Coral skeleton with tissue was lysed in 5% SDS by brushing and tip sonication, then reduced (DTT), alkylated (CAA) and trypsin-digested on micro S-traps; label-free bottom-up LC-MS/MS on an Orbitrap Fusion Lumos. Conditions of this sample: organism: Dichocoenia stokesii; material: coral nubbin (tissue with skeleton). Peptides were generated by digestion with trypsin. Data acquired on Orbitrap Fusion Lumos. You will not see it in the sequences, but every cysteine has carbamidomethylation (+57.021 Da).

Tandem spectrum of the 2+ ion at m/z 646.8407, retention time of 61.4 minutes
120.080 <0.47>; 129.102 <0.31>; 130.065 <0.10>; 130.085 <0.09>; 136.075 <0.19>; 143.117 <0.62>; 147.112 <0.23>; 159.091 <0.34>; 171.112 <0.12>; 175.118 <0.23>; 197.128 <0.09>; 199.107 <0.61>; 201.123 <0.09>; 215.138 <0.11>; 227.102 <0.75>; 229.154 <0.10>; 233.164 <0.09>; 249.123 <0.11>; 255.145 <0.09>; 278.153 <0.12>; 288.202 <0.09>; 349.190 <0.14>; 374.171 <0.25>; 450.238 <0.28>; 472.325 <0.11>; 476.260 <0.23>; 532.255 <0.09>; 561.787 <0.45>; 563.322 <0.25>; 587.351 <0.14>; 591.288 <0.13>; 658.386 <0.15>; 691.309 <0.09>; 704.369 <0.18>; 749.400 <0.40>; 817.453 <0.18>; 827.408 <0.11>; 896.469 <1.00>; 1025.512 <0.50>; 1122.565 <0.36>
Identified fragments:
147.112 y1
278.153 y2
349.190 y3
450.238 y4
563.322 y5
749.400 y6
896.469 y7
1025.512 y8
1122.565 y9
561.787 y9^2
171.112 b2
129.102 y1-18
130.085 y1-17
143.117 a2
197.128 internal LT-18
199.107 internal PE-28
215.138 internal LT
227.102 internal PE
374.171 internal PEF
120.080 imm(F)
159.091 imm(W)
Interpretation: GIPEFWLTAMK
P(correct): 99%
Theoretical neutral mass: 1291.6635 Da; Precursor mass error: +2.6 ppm; Intensity explained: 75%; Cleavages seen: 9 of 10; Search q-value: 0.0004; Neutral mass: 1291.667 Da